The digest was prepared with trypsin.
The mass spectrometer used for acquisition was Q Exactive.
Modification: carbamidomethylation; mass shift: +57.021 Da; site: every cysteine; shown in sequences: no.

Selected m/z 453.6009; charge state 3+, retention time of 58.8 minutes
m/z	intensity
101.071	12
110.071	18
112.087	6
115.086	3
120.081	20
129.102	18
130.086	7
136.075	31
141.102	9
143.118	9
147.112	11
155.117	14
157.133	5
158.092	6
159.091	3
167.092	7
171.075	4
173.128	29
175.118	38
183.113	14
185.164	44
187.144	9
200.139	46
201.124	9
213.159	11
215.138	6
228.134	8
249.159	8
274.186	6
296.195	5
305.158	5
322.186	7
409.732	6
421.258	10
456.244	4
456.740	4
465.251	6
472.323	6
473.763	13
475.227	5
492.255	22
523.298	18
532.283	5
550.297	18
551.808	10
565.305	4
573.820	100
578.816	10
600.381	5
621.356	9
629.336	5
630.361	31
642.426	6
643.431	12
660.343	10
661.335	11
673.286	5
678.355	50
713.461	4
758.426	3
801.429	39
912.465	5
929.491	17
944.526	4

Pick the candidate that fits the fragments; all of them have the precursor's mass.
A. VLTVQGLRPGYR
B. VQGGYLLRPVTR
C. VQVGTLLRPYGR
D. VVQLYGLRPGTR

A
Matched b and y ions: 8 for A, 3 for B, 4 for C and 2 for D.

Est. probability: 0.99
What each peak is: 101.07 -> imm. Q; 112.09 -> imm. R-NH3; 136.08 -> imm. Y; 158.09 -> y1-NH3; 173.13 -> TV-CO internal; 175.12 -> y1; 183.11 -> TV-H2O internal; 185.16 -> a2; 187.14 -> LT-CO internal; 200.14 -> VQ-CO internal; 201.12 -> TV internal; 213.16 -> b2; 215.14 -> LT internal; 228.13 -> VQ internal; 296.20 -> b3-H2O; 409.73 -> y7++; 465.25 -> y8-NH3++; 473.76 -> y8++; 475.23 -> y4-NH3; 492.26 -> y4; 523.30 -> y9++; 565.31 -> y10-NH3++; 573.82 -> y10++; 621.36 -> y11-H2O++; 630.36 -> y11++; 801.43 -> y7-NH3; 929.49 -> y8-NH3